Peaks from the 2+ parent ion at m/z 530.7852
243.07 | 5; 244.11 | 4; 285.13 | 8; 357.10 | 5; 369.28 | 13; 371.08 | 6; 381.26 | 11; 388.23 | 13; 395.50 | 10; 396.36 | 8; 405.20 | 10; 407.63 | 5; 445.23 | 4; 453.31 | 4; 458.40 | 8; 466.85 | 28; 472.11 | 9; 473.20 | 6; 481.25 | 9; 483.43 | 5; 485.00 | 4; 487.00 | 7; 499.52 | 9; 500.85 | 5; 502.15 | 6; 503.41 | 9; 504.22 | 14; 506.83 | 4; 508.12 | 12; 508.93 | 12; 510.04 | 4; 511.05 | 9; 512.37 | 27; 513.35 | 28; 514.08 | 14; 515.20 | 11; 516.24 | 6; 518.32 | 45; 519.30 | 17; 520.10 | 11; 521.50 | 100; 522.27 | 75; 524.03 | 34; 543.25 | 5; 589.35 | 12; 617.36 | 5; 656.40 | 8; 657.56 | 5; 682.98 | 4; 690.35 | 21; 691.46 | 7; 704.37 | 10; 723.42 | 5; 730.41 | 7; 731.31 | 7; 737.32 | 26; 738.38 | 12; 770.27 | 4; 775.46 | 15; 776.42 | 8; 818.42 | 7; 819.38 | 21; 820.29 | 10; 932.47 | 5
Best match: GAIETAINSGK
Assignment confidence: firm
Other candidates: n/a
Modified residues: none
Elemental formula: C44H77N13O17
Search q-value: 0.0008
Protein's organism: Ceratopteris richardii
Order not shown by the fragments: G1-A2, S9-K11
Fragment matches:
521.50 precursor-H2O++
518.32 y5
466.85 y9++
819.38 y8
690.35 y7
519.30 y5 isotope
589.35 y6
405.20 y4
820.29 y8 isotope
472.11 b5
656.40 b7
691.46 y7 isotope
371.08 b4
543.25 b6
932.47 y9
770.27 b8

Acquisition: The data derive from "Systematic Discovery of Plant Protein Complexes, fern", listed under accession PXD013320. Material from Ceratopteris richardii was analysed. Experimental condition: run type: fraction series; material: frond extract; extract: native extract, size exclusion chromatography. Protease used: trypsin. Spectra from Orbitrap Fusion. Low-resolution MS/MS; allow 0.5 m/z on fragment masses.